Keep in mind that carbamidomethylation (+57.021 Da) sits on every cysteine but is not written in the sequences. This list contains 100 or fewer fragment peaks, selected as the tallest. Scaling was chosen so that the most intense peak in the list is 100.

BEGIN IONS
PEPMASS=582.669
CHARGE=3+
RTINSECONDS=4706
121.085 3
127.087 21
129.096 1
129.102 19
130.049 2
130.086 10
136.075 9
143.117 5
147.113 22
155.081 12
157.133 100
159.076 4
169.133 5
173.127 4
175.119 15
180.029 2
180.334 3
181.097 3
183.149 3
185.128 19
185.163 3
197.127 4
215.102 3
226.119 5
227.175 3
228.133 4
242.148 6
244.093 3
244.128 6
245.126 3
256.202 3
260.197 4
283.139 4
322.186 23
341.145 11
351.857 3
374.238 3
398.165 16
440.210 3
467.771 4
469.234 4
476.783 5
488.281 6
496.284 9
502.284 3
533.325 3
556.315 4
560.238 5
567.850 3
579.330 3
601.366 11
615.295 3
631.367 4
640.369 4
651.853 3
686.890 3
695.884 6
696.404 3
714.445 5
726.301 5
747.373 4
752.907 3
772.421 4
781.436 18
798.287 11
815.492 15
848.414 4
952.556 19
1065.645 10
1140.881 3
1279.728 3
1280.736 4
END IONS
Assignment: AIGPQDVLHTLLNNLK (almost certain, 99%)
PTMs: none
Molecular formula: C78H132N22O23
Calculated mass: 1744.9836 Da
Bonds covered: 12 of 15
Protein: Splicing factor 3B subunit 1 (PHATRDRAFT_16704, B7GDD7)
Location: 828-843
Observed mass: 1744.985 Da
Annotation: 147.113 y1 | 260.197 y2 | 374.238 y3 | 488.281 y4 | 601.366 y5 | 714.445 y6 | 815.492 y7 | 952.556 y8 | 476.783 y8²⁺ | 1065.645 y9 | 533.325 y9²⁺ | 1279.728 y11 | 640.369 y11²⁺ | 502.284 y13³⁺ | 781.436 y14²⁺ | 185.128 b2 | 242.148 b3 | 686.890 b13²⁺ | 129.102 y1-H2O | 130.086 y1-NH3 | 467.771 y8-H2O²⁺ | 631.367 y11-H2O²⁺ | 695.884 y12-NH3²⁺ | 772.421 y14-H2O²⁺ | 157.133 a2 | 127.087 int GP-CO | 155.081 int GP | 215.102 int DV | 226.119 int PQ | 227.175 int LL | 228.133 int LN | 244.093 int QD | 283.139 int GPQ | 341.145 int PQD | 398.165 int GPQD | 440.210 int PQDV | 1280.736 y11 iso1

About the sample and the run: Species of origin: Phaeodactylum tricornutum. Recorded for this sample: material: cells. Digestion: trypsin. Spectrometer: Q Exactive Plus.